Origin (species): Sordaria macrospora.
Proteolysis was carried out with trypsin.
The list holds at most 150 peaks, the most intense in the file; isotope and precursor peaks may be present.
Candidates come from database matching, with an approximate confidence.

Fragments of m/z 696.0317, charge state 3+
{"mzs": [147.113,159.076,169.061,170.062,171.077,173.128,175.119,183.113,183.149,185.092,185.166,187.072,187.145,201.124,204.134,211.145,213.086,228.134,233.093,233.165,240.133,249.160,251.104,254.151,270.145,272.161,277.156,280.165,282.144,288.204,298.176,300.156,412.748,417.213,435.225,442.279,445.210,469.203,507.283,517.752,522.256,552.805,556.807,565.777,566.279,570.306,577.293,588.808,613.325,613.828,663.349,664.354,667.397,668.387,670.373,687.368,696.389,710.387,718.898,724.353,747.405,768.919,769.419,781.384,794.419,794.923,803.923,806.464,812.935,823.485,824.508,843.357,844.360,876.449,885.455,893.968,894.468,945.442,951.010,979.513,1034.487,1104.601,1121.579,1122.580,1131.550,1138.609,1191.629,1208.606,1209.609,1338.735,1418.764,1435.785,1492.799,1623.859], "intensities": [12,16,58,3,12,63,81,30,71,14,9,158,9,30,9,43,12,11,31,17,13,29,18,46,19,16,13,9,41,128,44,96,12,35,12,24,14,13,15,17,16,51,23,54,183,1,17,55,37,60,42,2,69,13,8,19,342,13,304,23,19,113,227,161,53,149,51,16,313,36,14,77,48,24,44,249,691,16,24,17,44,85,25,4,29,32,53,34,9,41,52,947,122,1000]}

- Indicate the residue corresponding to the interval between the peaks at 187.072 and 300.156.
  Gap: 113.084 | Match: leucine or isoleucine (L/I) | Residue mass: 113.084

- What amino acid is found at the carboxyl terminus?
  R, that is, arginine.

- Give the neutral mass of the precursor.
  With 1.00728 as the proton mass, (m/z − 1.00728) × 3 = 2085.073 Da.

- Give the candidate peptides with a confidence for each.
  - EGLYSTPLSWERPQPGLR - near certain

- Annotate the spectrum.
  a(2) = 159.076 | b(2)-H2O = 169.061 | b(2)-H2O+i = 170.062 | internal LS-CO = 173.128 | y(1) = 175.119 | internal LS-H2O = 183.113 | internal PL-CO = 183.149 | b(2) = 187.072 | internal LS = 201.124 | internal PL = 211.145 | internal YS-H2O = 233.093 | internal YS = 251.104 | a(3) = 272.161 | y(5)-NH3²⁺ = 277.156 | internal PLS-H2O = 280.165 | b(3)-H2O = 282.144 | y(2) = 288.204 | internal PLS = 298.176 | b(3) = 300.156 | y(4) = 442.279 | b(4)-H2O = 445.210 | y(10)²⁺ = 613.325 | y(6) = 667.397 | y(13)²⁺ = 768.919 | y(14)-NH3²⁺ = 803.923 | y(7)-NH3 = 806.464 | y(7) = 823.485 | y(15)-NH3²⁺ = 885.455 | y(15)²⁺ = 893.968 | y(9)-NH3 = 1121.579 | y(9)-NH3+i = 1122.580 | y(9) = 1138.609 | y(10)-NH3 = 1208.606 | y(10)-NH3+i = 1209.609 | y(11) = 1338.735 | y(12)-NH3 = 1418.764 | y(12) = 1435.785 | y(14) = 1623.859

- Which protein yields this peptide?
  BHLH domain-containing protein (SMACR_06999, A0A8S8ZV03), residues 249 to 266.

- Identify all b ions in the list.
  b2 and b3.

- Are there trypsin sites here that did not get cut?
  The peptide contains none.

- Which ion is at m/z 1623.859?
  The peak at m/z 1623.859 is y(14): the last 14 residues (STPLSWERPQPGLR), charge 1+.